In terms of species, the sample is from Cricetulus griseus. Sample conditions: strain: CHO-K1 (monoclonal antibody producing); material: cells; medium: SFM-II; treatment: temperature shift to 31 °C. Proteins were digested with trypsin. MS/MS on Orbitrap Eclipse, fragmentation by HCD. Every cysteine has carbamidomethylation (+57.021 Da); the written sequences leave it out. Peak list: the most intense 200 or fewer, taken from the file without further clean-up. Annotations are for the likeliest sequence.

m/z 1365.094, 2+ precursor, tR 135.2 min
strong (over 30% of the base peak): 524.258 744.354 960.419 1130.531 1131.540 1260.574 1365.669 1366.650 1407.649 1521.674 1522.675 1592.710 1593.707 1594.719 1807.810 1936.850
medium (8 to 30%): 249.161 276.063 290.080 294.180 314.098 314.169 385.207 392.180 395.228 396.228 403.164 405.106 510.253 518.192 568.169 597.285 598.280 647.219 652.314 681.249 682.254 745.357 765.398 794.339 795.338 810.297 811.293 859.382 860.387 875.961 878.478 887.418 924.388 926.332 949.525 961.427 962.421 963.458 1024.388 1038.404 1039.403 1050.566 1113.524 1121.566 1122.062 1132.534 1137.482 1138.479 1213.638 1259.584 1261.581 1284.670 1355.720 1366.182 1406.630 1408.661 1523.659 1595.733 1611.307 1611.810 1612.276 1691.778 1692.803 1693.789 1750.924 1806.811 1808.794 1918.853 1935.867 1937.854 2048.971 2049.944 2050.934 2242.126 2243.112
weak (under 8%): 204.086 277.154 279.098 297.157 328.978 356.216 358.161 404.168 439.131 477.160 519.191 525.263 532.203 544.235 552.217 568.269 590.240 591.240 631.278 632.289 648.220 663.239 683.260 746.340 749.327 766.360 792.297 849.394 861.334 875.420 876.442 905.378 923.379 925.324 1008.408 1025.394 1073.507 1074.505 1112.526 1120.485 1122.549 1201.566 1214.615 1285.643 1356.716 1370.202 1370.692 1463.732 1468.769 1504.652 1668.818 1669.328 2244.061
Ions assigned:
  294.18 y(2)
  395.23 y(3)
  510.25 y(4)
  597.29 y(5)
  744.35 y(6)
  859.38 y(7)
  960.42 y(8)
  1073.51 y(9)
  1130.53 y(10)
  1259.58 y(11)
  1406.63 y(12)
  1521.67 y(13)
  1592.71 y(14)
  1691.78 y(15)
  1806.81 y(16)
  1935.87 y(17)
  277.15 b(2)
  392.18 b(3)
  552.22 b(4)
  681.25 b(5)
  794.34 b(6)
  923.38 b(7)
  1038.40 b(8)
  1137.48 b(9)
  1112.53 y(10)-H2O
  1113.52 y(10)-NH3
  1504.65 y(13)-NH3
  663.24 b(5)-H2O
  905.38 b(7)-H2O
  249.16 a(2)
  358.16 LED internal
  403.16 CEL internal
  405.11 DCE internal
  518.19 DCEL internal
  532.20 CELE internal
  568.17 YDCE internal
  404.17 CEL internal+i
  519.19 DCEL internal+i
  682.25 b(5)+i
  683.26 b(5)+2i
  745.36 y(6)+i
  795.34 b(6)+i
  860.39 y(7)+i
  961.43 y(8)+i
  1039.40 b(8)+i
  1074.51 y(9)+i
  1131.54 y(10)+i
  1132.53 y(10)+2i
  1138.48 b(9)+i
  1593.71 y(14)+i
  1594.72 y(14)+2i
  1595.73 y(14)+3i
Candidate: IYDCELEDVADFEGLTDFSDTFK
Confidence in the match: firm, 99%
Theoretical neutral mass: 2728.1738 Da
Backbone bonds with an ion: 20 of 22
Neutral mass: 2728.173 Da